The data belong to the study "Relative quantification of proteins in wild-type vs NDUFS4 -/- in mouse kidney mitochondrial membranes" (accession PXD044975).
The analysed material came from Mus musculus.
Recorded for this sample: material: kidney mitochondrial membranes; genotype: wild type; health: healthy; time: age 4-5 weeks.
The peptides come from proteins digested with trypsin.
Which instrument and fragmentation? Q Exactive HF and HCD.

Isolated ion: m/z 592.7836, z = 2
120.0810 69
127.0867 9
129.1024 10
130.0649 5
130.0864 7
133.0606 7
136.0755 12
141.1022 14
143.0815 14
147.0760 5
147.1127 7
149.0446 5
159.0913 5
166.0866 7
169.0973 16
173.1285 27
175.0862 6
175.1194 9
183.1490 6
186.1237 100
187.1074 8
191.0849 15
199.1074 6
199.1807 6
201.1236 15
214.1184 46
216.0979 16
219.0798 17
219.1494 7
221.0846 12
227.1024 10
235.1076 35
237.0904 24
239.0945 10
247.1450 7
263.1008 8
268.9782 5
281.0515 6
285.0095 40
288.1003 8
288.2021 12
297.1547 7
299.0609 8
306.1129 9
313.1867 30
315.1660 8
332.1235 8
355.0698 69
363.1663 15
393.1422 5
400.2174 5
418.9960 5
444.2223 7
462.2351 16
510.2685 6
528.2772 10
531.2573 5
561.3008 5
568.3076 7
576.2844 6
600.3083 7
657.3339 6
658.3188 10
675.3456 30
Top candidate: NVVSQFVSSMS, probability 0.99
Elemental formula: C50H81N13O18S; Calculated monoisotopic mass: 1183.5543 Da; Explained intensity: 44%; Bond coverage: 6 of 10; Species: Mus musculus; Precursor neutral mass: 1183.553 Da; Peptide ends: one end was not made by the enzyme; Order not fixed by the main ion series: N1-V2, V7-S9, M10-S11
Peak identities: 120.0810: imm(F), 186.1237: a2, 214.1184: b2, 219.0798: y2-18, 237.0904: y2, 297.1547: int(VSQ-18), 306.1129: y3-18, 313.1867: b3, 315.1660: int(VSQ), 363.1663: int(SQF), 393.1422: y4-18, 400.2174: b4, 462.2351: int(VSQF), 510.2685: b5-18, 528.2772: b5, 657.3339: b6-18, 658.3188: b6-17, 675.3456: b6